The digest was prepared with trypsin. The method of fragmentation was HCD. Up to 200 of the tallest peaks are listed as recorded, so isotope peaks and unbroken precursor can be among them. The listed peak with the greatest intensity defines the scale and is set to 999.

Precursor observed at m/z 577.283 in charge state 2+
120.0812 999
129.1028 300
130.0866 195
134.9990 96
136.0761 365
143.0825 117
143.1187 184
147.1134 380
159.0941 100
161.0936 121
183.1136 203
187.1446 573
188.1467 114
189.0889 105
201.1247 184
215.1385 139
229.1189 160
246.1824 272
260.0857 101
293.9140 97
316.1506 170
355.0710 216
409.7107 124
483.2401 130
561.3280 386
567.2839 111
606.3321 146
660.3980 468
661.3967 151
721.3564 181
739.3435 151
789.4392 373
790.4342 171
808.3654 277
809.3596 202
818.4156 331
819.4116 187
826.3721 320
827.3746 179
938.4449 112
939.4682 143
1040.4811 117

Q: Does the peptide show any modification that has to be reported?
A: None.

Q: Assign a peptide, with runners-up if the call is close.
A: STFPDMNITK, probability 99%

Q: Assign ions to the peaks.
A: 120.08 is immonium F, 129.10 is y1-H2O, 130.09 is y1-NH3, 147.11 is y1, 161.09 is a2, 189.09 is b2, 409.71 is y7++, 483.24 is y8++, 606.33 is y5, 721.36 is y6, 818.42 is y7, 819.41 is y7 isotope